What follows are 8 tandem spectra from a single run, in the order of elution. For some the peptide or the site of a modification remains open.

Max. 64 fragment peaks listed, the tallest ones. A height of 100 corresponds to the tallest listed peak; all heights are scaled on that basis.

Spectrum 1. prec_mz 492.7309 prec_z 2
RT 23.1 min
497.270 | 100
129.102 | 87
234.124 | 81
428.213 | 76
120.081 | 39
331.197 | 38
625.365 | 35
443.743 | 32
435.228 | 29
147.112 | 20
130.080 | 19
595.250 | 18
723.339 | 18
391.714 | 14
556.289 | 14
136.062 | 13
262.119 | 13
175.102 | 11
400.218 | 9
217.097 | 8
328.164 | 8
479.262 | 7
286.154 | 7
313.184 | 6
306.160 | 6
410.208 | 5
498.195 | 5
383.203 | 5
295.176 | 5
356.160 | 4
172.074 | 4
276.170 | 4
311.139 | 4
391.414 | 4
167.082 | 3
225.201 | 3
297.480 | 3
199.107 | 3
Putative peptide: NFKPS(ph)PSK, probability 99%
Fragment assignments: 497.27 -> y5-H3PO4, 129.10 -> y1-H2O, 234.12 -> a2, 120.08 -> immonium F, 331.20 -> y3, 625.37 -> y6-H3PO4, 443.74 -> precursor-H3PO4(2+), 147.11 -> y1, 595.25 -> y5, 723.34 -> y6, 556.29 -> b5-H3PO4, 262.12 -> b2, 400.22 -> y4-H3PO4, 313.18 -> y3-H2O, 498.20 -> y4, 276.17 -> internal FK

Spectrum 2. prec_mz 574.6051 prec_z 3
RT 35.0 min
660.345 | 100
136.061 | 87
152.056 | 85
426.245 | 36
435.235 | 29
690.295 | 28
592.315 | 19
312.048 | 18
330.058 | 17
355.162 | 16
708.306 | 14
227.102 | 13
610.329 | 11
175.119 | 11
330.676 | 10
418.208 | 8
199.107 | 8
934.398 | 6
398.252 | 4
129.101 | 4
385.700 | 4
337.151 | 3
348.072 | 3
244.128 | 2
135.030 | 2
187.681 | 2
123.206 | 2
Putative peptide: RTS(ph)VPSPEQPQPYR, probability 65%; alternatively RT(ph)SVPSPEQPQPYR, probability 20%
Positional isomers that this scan does not fully resolve.
Fragment assignments under the best match: 660.35 -> y5, 426.25 -> b4-H3PO4, 435.24 -> y3, 690.30 -> b6-H2O, 355.16 -> internal PEQ, 708.31 -> b6, 227.10 -> internal PE, 610.33 -> b6-H3PO4, 175.12 -> y1, 330.68 -> y5(2+), 418.21 -> y3-NH3, 199.11 -> internal PE-CO, 934.40 -> b8, 337.15 -> internal PEQ-H2O

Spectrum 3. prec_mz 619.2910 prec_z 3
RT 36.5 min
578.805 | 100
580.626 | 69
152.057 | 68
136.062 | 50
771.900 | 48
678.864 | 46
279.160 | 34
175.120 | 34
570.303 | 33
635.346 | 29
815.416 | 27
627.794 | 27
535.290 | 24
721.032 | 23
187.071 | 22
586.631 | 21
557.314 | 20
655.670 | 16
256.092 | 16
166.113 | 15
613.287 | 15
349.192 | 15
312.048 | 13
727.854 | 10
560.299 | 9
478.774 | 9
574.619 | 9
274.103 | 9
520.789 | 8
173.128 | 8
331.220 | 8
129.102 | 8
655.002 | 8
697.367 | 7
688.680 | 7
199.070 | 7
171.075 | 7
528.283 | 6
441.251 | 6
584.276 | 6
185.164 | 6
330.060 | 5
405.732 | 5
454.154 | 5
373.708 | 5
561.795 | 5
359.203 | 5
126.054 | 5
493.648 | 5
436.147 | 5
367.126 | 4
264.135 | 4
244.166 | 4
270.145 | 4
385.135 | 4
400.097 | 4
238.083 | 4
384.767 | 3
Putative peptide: QSGESLSSTALGT(ph)PERR, probability 99%
Fragment assignments: 578.81 -> y11-H3PO4(2+), 771.90 -> y15-H3PO4(2+), 678.86 -> y13-H3PO4(2+), 279.16 -> y4(2+), 175.12 -> y1, 635.35 -> y12-H3PO4(2+), 815.42 -> y16-H3PO4(2+), 627.79 -> y11(2+), 535.29 -> y10-H3PO4(2+), 187.07 -> internal GE, 586.63 -> precursor-H3PO4(3+), 557.31 -> y4, 256.09 -> b3-NH3, 166.11 -> y2(2+), 613.29 -> precursor-H2O(3+), 349.19 -> y6-H3PO4(2+), 727.85 -> y13(2+), 274.10 -> internal SGE, 331.22 -> y2, 697.37 -> y6-H3PO4, 199.07 -> b2-NH3, 441.25 -> y8-H3PO4(2+), 584.28 -> y10(2+), 405.73 -> y7-H3PO4(2+), 385.14 -> b4-NH3

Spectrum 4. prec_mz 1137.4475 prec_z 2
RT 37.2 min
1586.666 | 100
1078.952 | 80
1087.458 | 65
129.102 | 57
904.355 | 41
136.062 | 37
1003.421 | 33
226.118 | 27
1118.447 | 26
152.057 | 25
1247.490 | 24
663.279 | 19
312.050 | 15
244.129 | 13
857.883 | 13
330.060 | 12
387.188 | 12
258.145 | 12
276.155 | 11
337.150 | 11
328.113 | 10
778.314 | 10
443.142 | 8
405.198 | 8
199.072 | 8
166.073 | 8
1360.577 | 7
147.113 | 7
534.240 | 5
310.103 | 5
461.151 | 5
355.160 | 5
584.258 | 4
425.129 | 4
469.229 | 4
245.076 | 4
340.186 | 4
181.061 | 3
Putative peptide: ESEDKPEIEDVGS(ph)DEEEEK isolated at M+1, probability 90%
Fragment assignments: 1586.67 -> y14-H3PO4, 129.10 -> y1-H2O, 904.36 -> y8-H3PO4, 1003.42 -> y9-H3PO4, 1118.45 -> y10-H3PO4, 1247.49 -> y11-H3PO4, 663.28 -> y5, 244.13 -> internal DK, 857.88 -> y15-H3PO4(2+), 387.19 -> y3-H2O, 258.15 -> y2-H2O, 276.16 -> y2, 328.11 -> b3-H2O, 778.31 -> y6, 443.14 -> b4-H2O, 405.20 -> y3, 199.07 -> b2-H2O, 1360.58 -> y12-H3PO4, 147.11 -> y1, 534.24 -> y4, 461.15 -> b4, 584.26 -> internal PEIED, 469.23 -> internal PEIE, 245.08 -> internal ED, 340.19 -> internal PEI

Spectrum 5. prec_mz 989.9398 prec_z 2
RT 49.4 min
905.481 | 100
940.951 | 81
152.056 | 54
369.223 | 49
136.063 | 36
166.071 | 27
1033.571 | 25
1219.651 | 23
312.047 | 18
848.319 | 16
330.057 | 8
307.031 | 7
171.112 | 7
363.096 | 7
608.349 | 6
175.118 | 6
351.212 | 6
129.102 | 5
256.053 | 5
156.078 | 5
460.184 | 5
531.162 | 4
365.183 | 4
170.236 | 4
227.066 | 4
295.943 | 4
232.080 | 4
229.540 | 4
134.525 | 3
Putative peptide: GLEC(cam)SDWKPEAGLS(ph)PPR, probability 99%
Fragment assignments: 905.48 -> y9-H3PO4, 940.95 -> precursor-H3PO4(2+), 369.22 -> y3, 1033.57 -> y10-H3PO4, 1219.65 -> y11-H3PO4, 848.32 -> b7, 171.11 -> b2, 363.10 -> internal C(cam)SD, 608.35 -> y6-H3PO4, 175.12 -> y1, 351.21 -> y3-H2O, 460.18 -> b4

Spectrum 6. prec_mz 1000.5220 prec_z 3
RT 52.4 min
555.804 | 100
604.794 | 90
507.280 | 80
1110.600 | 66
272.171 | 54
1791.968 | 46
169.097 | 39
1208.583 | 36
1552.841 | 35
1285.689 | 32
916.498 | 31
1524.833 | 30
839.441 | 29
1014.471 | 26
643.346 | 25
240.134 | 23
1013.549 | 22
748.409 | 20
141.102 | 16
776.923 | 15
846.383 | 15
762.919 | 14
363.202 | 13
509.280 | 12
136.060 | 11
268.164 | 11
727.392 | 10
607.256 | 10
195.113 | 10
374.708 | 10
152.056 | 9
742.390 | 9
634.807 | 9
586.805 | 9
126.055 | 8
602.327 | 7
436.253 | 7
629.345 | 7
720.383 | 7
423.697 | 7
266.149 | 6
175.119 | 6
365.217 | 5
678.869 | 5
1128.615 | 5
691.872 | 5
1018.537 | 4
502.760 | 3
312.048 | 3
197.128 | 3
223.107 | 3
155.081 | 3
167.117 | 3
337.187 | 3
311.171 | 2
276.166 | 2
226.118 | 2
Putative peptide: APVPAPGLRPEEAPGLPAAPPPAPAAPAS(ph)PR, probability 99%
Fragment assignments: 555.80 -> y12-H3PO4(2+), 604.79 -> y12(2+), 507.28 -> y11-H3PO4(2+), 1110.60 -> y12-H3PO4, 272.17 -> y2, 1791.97 -> b19, 169.10 -> b2, 1208.58 -> y12, 1552.84 -> b16, 1285.69 -> b13, 916.50 -> y10-H3PO4, 1014.47 -> y10, 643.35 -> b13(2+), 240.13 -> internal PAA, 1013.55 -> y11-H3PO4, 748.41 -> y8-H3PO4, 141.10 -> a2, 776.92 -> b16(2+), 846.38 -> y8, 363.20 -> internal APPP, 509.28 -> y5-H3PO4, 268.16 -> b3, 607.26 -> y5, 195.11 -> internal PP, 374.71 -> y8-H3PO4(2+), 436.25 -> b5, 720.38 -> b15(2+), 423.70 -> y8(2+), 266.15 -> internal PAP, 175.12 -> y1, 365.22 -> b4, 691.87 -> b14(2+), 197.13 -> internal PV, 155.08 -> internal PG, 167.12 -> internal PP-CO, 337.19 -> internal PAAP, 311.17 -> internal APAA, 226.12 -> internal APG

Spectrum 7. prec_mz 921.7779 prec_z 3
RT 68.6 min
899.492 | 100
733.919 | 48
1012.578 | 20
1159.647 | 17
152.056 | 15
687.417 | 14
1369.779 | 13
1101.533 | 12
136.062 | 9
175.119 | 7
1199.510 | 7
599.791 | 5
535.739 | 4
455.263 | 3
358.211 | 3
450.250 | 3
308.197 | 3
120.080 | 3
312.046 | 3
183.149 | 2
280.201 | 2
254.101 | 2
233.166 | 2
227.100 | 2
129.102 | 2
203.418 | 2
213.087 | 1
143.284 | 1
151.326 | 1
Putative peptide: RS(ph)SKSFS(ph)LDEPPLFIPDNIATIR, probability 15%; alternatively RS(ph)SKS(ph)FSLDEPPLFIPDNIATIR, probability 15%; alternatively RSS(ph)KSFS(ph)LDEPPLFIPDNIATIR, probability 15%; alternatively RSS(ph)KS(ph)FSLDEPPLFIPDNIATIR, probability 15%; alternatively none of these, probability 40%
Positional isomers that this scan does not fully resolve.
Fragment assignments under the best match: 899.49 -> y8, 733.92 -> y13(2+), 1012.58 -> y9, 1159.65 -> y10, 687.42 -> y6, 1369.78 -> y12, 175.12 -> y1, 1199.51 -> b10-H3PO4, 535.74 -> b9-H3PO4(2+), 455.26 -> internal PPLF, 358.21 -> internal PLF, 450.25 -> y8(2+), 308.20 -> internal PPL, 120.08 -> immonium F, 213.09 -> internal PD

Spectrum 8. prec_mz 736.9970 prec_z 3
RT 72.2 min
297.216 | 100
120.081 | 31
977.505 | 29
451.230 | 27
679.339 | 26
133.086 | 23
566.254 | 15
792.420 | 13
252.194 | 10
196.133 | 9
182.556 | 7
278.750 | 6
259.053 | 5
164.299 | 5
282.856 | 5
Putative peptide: SNIS(ph)PNFNFMGQLLDFER, probability 65%; alternatively S(ph)NISPNFNFMGQLLDFER, probability 25%
Positional isomers that this scan does not fully resolve.
Fragment assignments under the best match: 120.08 -> immonium F, 977.51 -> y8, 451.23 -> y3, 679.34 -> y5, 566.25 -> y4, 792.42 -> y6

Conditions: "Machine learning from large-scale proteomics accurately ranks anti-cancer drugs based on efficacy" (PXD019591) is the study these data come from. Sample: Homo sapiens. Sample conditions: material: cancer cell line. Protein cleavage by trypsin. Note that the instrument was Q Exactive Plus.